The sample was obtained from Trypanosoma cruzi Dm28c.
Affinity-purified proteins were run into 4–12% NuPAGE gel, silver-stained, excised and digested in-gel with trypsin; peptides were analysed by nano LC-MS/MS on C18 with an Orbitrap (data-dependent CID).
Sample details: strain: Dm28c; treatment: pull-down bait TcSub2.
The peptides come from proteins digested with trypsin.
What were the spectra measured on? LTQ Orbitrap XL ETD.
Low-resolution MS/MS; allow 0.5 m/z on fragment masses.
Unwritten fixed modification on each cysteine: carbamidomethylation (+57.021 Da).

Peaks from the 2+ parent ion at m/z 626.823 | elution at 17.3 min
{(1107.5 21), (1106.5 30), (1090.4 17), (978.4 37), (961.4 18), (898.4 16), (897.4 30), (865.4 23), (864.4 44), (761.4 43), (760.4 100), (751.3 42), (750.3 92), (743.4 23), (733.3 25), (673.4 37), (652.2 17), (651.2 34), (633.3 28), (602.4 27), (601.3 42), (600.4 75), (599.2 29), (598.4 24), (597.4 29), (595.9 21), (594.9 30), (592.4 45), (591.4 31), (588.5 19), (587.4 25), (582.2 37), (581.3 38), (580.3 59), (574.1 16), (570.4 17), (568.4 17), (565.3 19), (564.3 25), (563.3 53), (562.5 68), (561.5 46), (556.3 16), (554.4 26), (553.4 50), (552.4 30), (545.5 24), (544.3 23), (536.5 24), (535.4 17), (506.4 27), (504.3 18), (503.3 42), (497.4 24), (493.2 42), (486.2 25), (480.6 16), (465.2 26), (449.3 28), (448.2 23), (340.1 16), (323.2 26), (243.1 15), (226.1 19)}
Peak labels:
y8++ 449.3
a4+ 465.2
y4-NH3+ 486.2
b4+ 493.2
y4+ 503.3
y4+ isotope 504.3
y9++ 506.4
y10++ 570.4
b5+ 580.3
b6-H2O+ 633.3
b6+ 651.2
b6+ isotope 652.2
y6+ 673.4
b7-NH3+ 733.3
b7+ 750.3
b7+ isotope 751.3
y7+ 760.4
y7+ isotope 761.4
b8+ 864.4
b8+ isotope 865.4
y8+ 897.4
y8+ isotope 898.4
b9-NH3+ 961.4
b9+ 978.4
b10+ 1106.5
b10+ isotope 1107.5
Ranking:
1. [+42.0106]-AQNHSAVNNKK 99%
Formula: C51H85N19O18
Monoisotopic mass: 1251.6320 Da
Intensity explained: 45%
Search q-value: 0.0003
Measured neutral mass: 1251.631 Da
Order not fixed by the main ion series: none